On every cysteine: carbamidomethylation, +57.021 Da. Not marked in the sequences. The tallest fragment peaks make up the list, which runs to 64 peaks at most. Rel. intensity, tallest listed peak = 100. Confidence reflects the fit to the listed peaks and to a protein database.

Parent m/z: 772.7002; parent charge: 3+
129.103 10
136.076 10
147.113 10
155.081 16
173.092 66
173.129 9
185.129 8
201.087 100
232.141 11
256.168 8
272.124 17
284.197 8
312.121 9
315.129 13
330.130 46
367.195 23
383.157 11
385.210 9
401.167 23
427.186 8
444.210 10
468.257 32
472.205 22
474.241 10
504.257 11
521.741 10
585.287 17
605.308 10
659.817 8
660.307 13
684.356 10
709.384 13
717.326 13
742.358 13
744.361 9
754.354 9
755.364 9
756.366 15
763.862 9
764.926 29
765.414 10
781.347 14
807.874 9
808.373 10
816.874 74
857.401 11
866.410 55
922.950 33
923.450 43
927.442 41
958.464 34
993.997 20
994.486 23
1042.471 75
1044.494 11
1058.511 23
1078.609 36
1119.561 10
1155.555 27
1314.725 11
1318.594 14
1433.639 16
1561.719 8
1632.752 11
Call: AEEAALVAQDYLN[Deamidated]GQHTHGYK, secure, 99%
Mods: deamidation on N13
Molecular formula: C101H150N28O35
Mass error: -1.3 ppm
Cleavages seen: 17 of 20
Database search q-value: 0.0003
Precursor neutral mass: 2315.079 Da
Order not fixed by the main ion series: A1-E2, G14-Q15, G19-Y20
Fragment assignments: 201.087 is b2, 1042.471 is y9, 816.874 is y14²⁺, 173.092 is a2, 866.410 is y15²⁺, 330.130 is b3, 923.450 is y16²⁺ iso1, 927.442 is y8, 958.464 is y17²⁺, 922.950 is y16²⁺, 1155.555 is y10, 1058.511 is y19²⁺, 401.167 is b4, 367.195 is y3, 472.205 is b5, 993.997 is y18²⁺, 585.287 is b6, 272.124 is internal-EAA, 1433.639 is y12, 781.347 is y13²⁺, 717.326 is y12²⁺, 315.129 is internal-AQD, 742.358 is y6, 504.257 is y4, 383.157 is b4-H2O, 857.401 is y15-H2O²⁺, 1632.752 is y14, 808.373 is y14-H2O²⁺ iso1, 147.113 is y1, 136.076 is imm(Y), 605.308 is y5, 684.356 is b7, 444.210 is a5, 129.103 is y1-H2O, 521.741 is y9²⁺, 807.874 is y14-H2O²⁺, 312.121 is b3-H2O, 385.210 is internal-EAAL, 284.197 is internal-ALV, 256.168 is internal-AAL, 1561.719 is y13, 659.817 is y11²⁺, 185.129 is internal-AL

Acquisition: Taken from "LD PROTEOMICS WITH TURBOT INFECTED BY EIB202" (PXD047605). The specimen is from Scophthalmus maximus. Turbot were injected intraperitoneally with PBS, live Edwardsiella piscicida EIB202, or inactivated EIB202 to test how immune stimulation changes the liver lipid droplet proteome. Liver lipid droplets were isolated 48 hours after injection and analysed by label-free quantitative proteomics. Recorded for this sample: material: liver lipid droplets; time: 48 hours post-injection; treatment: PBS injection (control). Proteins were cut into peptides with trypsin. Fragmentation by HCD; spectra measured on Q Exactive HF.